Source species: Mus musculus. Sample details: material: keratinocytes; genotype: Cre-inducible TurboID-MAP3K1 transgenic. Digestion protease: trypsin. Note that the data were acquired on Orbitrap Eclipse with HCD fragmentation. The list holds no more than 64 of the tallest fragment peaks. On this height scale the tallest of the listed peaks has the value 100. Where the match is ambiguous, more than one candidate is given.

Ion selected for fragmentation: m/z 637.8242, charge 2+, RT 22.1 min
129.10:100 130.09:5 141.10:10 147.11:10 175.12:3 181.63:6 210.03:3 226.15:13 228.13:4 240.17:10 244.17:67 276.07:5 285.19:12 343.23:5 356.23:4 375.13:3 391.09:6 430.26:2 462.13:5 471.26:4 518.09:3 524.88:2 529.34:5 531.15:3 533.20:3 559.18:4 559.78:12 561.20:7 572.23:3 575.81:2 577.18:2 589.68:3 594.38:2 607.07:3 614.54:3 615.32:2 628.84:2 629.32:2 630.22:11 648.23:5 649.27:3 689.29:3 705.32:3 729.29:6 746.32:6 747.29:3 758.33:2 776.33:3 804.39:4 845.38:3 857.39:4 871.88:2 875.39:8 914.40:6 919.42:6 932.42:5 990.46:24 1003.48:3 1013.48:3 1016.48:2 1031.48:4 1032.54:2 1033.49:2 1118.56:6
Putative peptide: [Carbamidomethyl]-VKADC[Carbamidomethyl]DVSVPK
Probability correct: 0.85
Monoisotopic mass: 1273.6336 Da | Bond coverage: 9 of 10 | Source protein: AHNAK nucleoprotein (Ahnak, E9Q616) | Organism: Mus musculus | Measured neutral mass: 1273.634 Da | Residues whose order the peaks leave open: C5-D6
Assigned peaks:
129.10 100 a1
130.09 5 y1-NH3
141.10 10 n/a
147.11 10 y1
175.12 3 n/a
181.63 6 n/a
210.03 3 n/a
226.15 13 y2-H2O
228.13 4 n/a
240.17 10 n/a
244.17 67 y2
276.07 5 DC[Carbamidomethyl] internal
285.19 12 b2
343.23 5 y3
356.23 4 b3
375.13 3 C[Carbamidomethyl]DV internal
391.09 6 DC[Carbamidomethyl]D internal
430.26 2 y4
462.13 5 ADC[Carbamidomethyl]D internal
471.26 4 b4
518.09 3 n/a
524.88 2 n/a
529.34 5 y5
531.15 3 n/a
533.20 3 n/a
559.18 4 n/a
559.78 12 y10++
561.20 7 n/a
572.23 3 n/a
575.81 2 n/a
577.18 2 n/a
589.68 3 n/a
594.38 2 n/a
607.07 3 n/a
614.54 3 n/a
615.32 2 n/a
628.84 2 n/a
629.32 2 p-NH3++
630.22 11 n/a
648.23 5 n/a
649.27 3 n/a
689.29 3 n/a
705.32 3 n/a
729.29 6 b6-NH3
746.32 6 b6
747.29 3 n/a
758.33 2 n/a
776.33 3 n/a
804.39 4 y7
845.38 3 b7
857.39 4 n/a
871.88 2 n/a
875.39 8 n/a
914.40 6 b8-H2O
919.42 6 y8
932.42 5 b8
990.46 24 y9
1003.48 3 a9
1013.48 3 b9-H2O
1016.48 2 n/a
1031.48 4 b9
1032.54 2 n/a
1033.49 2 n/a
1118.56 6 y10